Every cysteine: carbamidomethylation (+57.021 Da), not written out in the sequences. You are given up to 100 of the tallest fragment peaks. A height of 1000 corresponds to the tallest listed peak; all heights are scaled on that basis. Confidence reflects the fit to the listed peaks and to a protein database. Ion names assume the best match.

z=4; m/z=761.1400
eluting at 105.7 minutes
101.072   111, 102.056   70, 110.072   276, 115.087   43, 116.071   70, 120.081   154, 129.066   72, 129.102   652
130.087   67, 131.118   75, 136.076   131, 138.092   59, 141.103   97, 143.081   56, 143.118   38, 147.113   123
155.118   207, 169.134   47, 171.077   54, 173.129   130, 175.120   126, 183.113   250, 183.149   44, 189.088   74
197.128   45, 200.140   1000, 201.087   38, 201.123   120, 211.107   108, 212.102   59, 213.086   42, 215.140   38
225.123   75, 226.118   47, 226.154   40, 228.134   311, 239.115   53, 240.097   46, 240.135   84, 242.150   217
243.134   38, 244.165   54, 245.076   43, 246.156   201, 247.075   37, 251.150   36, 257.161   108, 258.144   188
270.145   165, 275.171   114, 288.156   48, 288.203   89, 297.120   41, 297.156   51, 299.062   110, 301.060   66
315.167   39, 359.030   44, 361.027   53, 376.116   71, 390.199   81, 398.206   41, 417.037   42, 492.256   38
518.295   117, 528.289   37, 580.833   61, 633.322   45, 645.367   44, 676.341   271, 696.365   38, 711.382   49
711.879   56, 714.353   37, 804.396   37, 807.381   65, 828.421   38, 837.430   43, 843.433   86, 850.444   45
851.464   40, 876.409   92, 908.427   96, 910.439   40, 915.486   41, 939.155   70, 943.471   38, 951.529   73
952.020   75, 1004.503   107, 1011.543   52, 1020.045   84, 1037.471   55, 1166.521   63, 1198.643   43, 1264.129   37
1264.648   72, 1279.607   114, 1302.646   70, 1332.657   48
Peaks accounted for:
200.14	a2
129.10	y1-H2O
228.13	b2
110.07	imm(H)
258.14	y2-NH3
270.15	internal-STV-H2O
147.11	y1
518.30	y4
275.17	y2
101.07	imm(Q)
257.16	y2-H2O
211.11	b2-NH3
1004.50	y8
876.41	y7
1020.05	y17++
390.20	y3
951.53	y16++
376.12	internal-MDE
102.06	imm(E)
130.09	y1-NH3
138.09	y2++
1011.54	y17-NH3++
297.16	b3-H2O
288.16	internal-STV
1332.66	y11
633.32	y5
398.21	b4-H2O
851.46	y14++
315.17	b3
Best candidate: NLSTVMDEIHTVLKKDNVKNEDKDQK
ID confidence: 0.90
Modifications: none
Calculated mass: 3040.5499 Da
Matched intensity: 46%
Bonds covered: 13 of 25
Protein match: Cell division cycle and apoptosis regulator protein 1 (CCAR1, Q8IX12)
Protein positions: 1117-1142
Organism: Homo sapiens
Observed mass: 3040.531 Da
Stretches of unproven order: N1-L2, T4-I9, T11-V12, L13-K15, D16-V18, N20-E21

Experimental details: This sample is of Homo sapiens origin. Recorded for this sample: material: peripheral blood mononuclear cells; treatment: inflammatory stimulation plus dexamethasone; extract: nuclear proteins; method: Q Exactive LC-MS/MS. Proteolysis was carried out with trypsin. Ion dissociation was performed by HCD.